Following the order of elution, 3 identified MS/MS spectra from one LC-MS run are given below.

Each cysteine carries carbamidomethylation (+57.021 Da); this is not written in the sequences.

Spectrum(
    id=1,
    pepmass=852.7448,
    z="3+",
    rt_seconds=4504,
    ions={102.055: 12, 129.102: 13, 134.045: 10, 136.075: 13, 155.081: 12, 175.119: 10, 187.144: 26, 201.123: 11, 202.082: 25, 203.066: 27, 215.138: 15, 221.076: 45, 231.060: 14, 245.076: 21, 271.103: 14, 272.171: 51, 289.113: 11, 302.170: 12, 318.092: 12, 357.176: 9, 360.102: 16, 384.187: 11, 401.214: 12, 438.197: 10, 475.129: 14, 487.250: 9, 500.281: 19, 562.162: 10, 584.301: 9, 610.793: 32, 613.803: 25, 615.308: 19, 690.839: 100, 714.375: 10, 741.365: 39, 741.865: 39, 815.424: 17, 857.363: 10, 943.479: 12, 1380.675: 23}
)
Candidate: SNSIDGSNVTVTPGPGEQTVDVEPR via the M+1 peak, probability 85%; none of these, probability 15%
Bond coverage: 13 of 24
Protein's organism: Homo sapiens
Fragment matches: 175.119 -> y1+; 272.171 -> y2+; 401.214 -> y3+; 500.281 -> y4+; 615.308 -> y5+; 714.375 -> y6+; 815.424 -> y7+; 943.479 -> y8+; 613.803 -> y11++; 1380.675 -> y13+; 690.839 -> y13++; 741.365 -> y14++; 202.082 -> b2+; 289.113 -> b3+; 271.103 -> b3-H2O+; 384.187 -> b4-H2O+; 857.363 -> b9-NH3+; 155.081 -> int. PG; 201.123 -> int. SI; 302.170 -> int. TVT; 438.197 -> int. PGPGE; 102.055 -> imm. E; 741.865 -> y14++ iso1

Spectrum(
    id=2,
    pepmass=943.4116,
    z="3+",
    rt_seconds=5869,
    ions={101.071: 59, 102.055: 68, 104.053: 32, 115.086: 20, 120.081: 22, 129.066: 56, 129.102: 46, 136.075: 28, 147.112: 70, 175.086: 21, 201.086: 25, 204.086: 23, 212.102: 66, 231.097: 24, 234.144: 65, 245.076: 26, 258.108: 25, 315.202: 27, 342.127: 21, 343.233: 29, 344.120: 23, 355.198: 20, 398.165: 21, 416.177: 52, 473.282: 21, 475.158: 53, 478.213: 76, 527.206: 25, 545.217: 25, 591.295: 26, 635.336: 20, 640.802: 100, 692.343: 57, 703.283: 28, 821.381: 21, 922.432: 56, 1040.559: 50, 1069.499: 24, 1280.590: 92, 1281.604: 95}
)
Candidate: GAESAESADAAIMNNDPNFTETIDESK via the M+1 peak, probability 85%; none of these, probability 15%
Bond coverage: 14 of 26
Protein's organism: Homo sapiens
Fragment matches: 147.112 -> y1+; 234.144 -> y2+; 478.213 -> y4+; 591.295 -> y5+; 692.343 -> y6+; 821.381 -> y7+; 922.432 -> y8+; 1069.499 -> y9+; 1280.590 -> y11+; 640.802 -> y11++; 129.066 -> b2+; 258.108 -> b3+; 416.177 -> b5+; 545.217 -> b6+; 703.283 -> b8+; 129.102 -> y1-H2O+; 231.097 -> y4-NH3++; 398.165 -> b5-H2O+; 527.206 -> b6-H2O+; 101.071 -> a2+; 201.086 -> int. AE; 212.102 -> int. PN; 245.076 -> int. DE; 344.120 -> int. NND; 475.158 -> int. MNND; 102.055 -> imm. E; 104.053 -> imm. M; 120.081 -> imm. F; 1281.604 -> y11+ iso1

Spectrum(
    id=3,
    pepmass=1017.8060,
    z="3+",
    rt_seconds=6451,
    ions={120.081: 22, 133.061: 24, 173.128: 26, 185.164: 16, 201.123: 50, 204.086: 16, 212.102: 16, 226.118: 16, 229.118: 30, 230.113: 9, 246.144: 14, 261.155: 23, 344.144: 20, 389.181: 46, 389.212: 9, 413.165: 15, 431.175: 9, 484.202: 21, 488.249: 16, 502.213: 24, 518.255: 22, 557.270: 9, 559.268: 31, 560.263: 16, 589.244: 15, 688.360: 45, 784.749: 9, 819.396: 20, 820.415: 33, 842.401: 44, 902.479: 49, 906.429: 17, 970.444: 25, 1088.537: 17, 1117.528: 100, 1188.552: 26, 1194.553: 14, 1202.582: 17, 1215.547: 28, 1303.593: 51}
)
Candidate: DLDSASGPQVSNFTQTVDAPNSMGLEQNK via the M+1 peak, probability 90%
Bond coverage: 14 of 28
Protein's organism: Homo sapiens
Fragment matches: 261.155 -> y2+; 389.212 -> y3+; 518.255 -> y4+; 688.360 -> y6+; 819.396 -> y7+; 906.429 -> y8+; 1117.528 -> y10+; 559.268 -> y10++; 1303.593 -> y12+; 229.118 -> b2+; 344.144 -> b3+; 431.175 -> b4+; 502.213 -> b5+; 589.244 -> b6+; 970.444 -> b10+; 1194.553 -> y22-NH3++; 413.165 -> b4-H2O+; 484.202 -> b5-H2O+; 201.123 -> a2+; 212.102 -> int. PN; 226.118 -> int. PQ; 230.113 -> int. TQ; 389.181 -> int. SMGL; 120.081 -> imm. F

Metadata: The sample originates from Homo sapiens. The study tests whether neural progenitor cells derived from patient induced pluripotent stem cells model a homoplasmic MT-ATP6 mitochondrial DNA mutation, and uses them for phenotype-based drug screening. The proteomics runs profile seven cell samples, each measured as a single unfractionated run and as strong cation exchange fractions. Recorded for this sample: method: strong cation exchange fractionation; extract: strong cation exchange peptide fraction; fraction: SCX fraction 2. Protein cleavage by trypsin. The data were collected using HCD fragmentation.